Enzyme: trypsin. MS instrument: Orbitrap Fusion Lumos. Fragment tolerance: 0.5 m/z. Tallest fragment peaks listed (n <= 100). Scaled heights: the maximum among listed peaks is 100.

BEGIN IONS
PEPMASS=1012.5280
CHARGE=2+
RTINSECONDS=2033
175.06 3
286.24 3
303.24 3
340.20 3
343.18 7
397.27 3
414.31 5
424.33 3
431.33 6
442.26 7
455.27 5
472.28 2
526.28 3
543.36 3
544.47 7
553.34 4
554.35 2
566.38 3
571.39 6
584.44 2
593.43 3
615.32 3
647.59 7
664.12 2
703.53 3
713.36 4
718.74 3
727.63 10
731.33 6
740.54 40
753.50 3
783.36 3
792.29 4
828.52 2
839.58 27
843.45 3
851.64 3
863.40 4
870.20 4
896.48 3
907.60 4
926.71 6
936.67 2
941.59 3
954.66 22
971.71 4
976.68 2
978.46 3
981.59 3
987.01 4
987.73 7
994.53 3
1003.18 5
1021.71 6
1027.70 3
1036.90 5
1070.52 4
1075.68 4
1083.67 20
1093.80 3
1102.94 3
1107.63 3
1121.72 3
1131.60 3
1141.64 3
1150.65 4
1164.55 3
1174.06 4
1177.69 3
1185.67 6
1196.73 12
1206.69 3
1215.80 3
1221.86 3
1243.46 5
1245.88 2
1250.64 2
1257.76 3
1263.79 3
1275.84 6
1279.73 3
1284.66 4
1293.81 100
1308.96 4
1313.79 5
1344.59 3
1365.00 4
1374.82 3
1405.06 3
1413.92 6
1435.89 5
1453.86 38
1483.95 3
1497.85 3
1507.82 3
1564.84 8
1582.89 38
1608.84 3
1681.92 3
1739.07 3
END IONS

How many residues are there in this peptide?
Its length is 18 residues.

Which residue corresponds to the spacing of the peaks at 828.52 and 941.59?
A difference of 113.07 is observed; it matches leucine or isoleucine (L/I), residue mass 113.08.

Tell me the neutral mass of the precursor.
Computed: 2023.041 Da. Method: (m/z − 1.00728) × 2.

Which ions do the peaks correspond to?
303.24 y2 +KR, 431.33 y3 +Q, 544.47 y4 +I, 740.54 y6 +PV, 839.58 y7 +V, 954.66 y8 +D, 1083.67 y9 +E, 1196.73 y10 +L, 1293.81 y11 +P, 1453.86 y12 +C(+57.02), 727.63 y12²⁺, 1582.89 y13 +E, 1681.92 y14 +V, 343.18 b4, 442.26 b5 +V, 571.39 b6 +E, 731.33 b7 +C(+57.02), 828.52 b8 +P, 941.59 b9 +L, 1070.52 b10 +E, 1185.67 b11 +D, 1284.66 b12 +V, 936.67 y8-H2O, 1275.84 y11-H2O, 1435.89 y12-H2O, 1564.84 y13-H2O, 424.33 b5-H2O, 553.34 b6-H2O, 713.36 b7-H2O, 543.36 a6

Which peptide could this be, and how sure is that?
- GDLGVEC(+57.02)PLEDVPVIQKR | confident, 99%

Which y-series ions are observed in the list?
y2, y3, y4, y6, y7, y8, y9, y10, y11, y12, y13 and y14.

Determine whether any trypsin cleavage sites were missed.
1 missed, following K17.

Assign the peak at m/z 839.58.
m/z 839.58 = y7; the last 7 residues (VPVIQKR), charge 1+.

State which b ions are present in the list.
b4, b5, b6, b7, b8, b9, b10, b11 and b12.